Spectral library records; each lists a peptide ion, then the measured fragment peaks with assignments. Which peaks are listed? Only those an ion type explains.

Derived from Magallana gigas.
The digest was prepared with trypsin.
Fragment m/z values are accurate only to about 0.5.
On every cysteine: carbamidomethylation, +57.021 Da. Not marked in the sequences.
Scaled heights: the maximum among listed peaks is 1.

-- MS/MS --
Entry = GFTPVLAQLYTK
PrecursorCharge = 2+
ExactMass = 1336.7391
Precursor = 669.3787
        mz     Height Annotation
    306.22      0.041         b3
    411.30      0.023         y3
    516.84      0.188      y9 2+
    524.30      0.018         y4
    558.38      0.094 y10-H2O 2+
    567.30      0.095     y10 2+
    615.32      0.026         b6
    652.37      0.045         y5
    660.37      1.000 precursor-H2O 2+
    686.37      0.014         b7
    723.40      0.045         y6
    836.49      0.034         y7
    927.47      0.021         b9
    935.55      0.020         y8
   1032.53      0.184         y9
   1033.54      0.022     y9 M+1
   1090.50      0.025        b10
   1191.60      0.013        b11
Certainty: 99%